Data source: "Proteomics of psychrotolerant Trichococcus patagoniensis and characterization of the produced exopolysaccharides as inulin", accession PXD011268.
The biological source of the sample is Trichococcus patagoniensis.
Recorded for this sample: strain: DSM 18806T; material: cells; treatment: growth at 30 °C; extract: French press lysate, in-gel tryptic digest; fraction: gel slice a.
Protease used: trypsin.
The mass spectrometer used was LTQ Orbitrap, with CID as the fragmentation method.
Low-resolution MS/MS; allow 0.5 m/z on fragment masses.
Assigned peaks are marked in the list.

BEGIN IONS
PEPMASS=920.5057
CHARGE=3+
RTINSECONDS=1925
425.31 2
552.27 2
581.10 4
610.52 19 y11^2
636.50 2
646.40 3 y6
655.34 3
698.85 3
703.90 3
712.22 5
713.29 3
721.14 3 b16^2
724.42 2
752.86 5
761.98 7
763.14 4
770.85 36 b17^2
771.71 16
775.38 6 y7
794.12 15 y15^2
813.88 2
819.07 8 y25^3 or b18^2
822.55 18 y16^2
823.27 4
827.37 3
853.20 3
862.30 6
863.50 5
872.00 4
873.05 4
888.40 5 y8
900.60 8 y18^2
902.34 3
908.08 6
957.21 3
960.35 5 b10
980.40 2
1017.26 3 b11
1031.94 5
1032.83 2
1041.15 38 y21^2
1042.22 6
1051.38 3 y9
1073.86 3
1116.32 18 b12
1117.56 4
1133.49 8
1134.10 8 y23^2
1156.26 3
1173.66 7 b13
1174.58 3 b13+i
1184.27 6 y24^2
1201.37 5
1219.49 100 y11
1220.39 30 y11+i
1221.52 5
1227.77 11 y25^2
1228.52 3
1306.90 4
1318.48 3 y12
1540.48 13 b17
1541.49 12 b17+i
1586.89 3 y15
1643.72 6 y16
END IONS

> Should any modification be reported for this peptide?
No reportable modification.

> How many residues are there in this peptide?
Peptide length = 28 residues.

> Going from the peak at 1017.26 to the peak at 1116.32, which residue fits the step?
The match is valine (V): gap 99.06, residue mass 99.07.

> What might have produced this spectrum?
AAYSTGKPALGVGPGNVPAYIEKSANVK
How sure: 99%

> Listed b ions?
b10, b11, b12, b13, b16 and b17.

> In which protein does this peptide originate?
Aldehyde-alcohol dehydrogenase (C8U37_1337, A0A2T5I843), residues 213 to 240.